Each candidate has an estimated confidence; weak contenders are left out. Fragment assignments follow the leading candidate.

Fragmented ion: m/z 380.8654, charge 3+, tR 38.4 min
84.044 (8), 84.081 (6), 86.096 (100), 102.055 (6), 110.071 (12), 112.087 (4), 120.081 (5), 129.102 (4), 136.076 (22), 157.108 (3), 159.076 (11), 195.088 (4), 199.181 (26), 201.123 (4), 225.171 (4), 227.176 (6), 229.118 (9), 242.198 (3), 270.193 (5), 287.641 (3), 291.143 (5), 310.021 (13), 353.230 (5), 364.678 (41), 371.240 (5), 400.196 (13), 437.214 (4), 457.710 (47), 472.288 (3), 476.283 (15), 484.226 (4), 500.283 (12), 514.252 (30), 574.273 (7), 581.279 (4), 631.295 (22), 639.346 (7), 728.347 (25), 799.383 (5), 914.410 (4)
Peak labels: {"437.214": "y3 +RDF", "574.273": "y4 +H", "287.641": "y4^2", "631.295": "y5 +G", "728.347": "y6 +P", "364.678": "y6^2", "799.383": "y7 +A", "400.196": "y7^2", "914.410": "y8 +D", "457.710": "y8^2", "514.252": "y9^2 +I", "227.176": "b2 +II", "199.181": "a2", "195.088": "internal GH", "201.123": "internal ID-CO", "229.118": "internal ID", "86.096": "Imm-L/I", "110.071": "Imm-H", "112.087": "Imm-R-NH3", "120.081": "Imm-F"}
Matches: {"IIDAPGHRDF": "very high, 99%"}
Mods: none
Chemical formula: C51H77N15O15
Calculated monoisotopic mass: 1139.5724 Da
Precursor mass error: +1.8 ppm
Intensity explained: 72%
Measured neutral mass: 1139.574 Da
Order not shown by the fragments: R8-F10
Likely interfering peptide: RLTEYSRTL, charge 3, m/z 380.21; its peaks: b2 270.193, b3 371.240, y4 476.283, b4 500.283, y5 639.346

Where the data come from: The sample was taken from Homo sapiens. Sample conditions: run type: fraction series; strain: SK-N-MC expressing HLA-A*02:01; material: cells; health: Ewing sarcoma; treatment: interferon gamma; dose: 100 IU/mL; time: 24 h; extract: HLA class I peptides (bb7.2 immunoprecipitation); fraction: 5. The peptides under study were measured in the absence of a protease digestion step. Note that the data were acquired on Orbitrap Fusion with HCD fragmentation.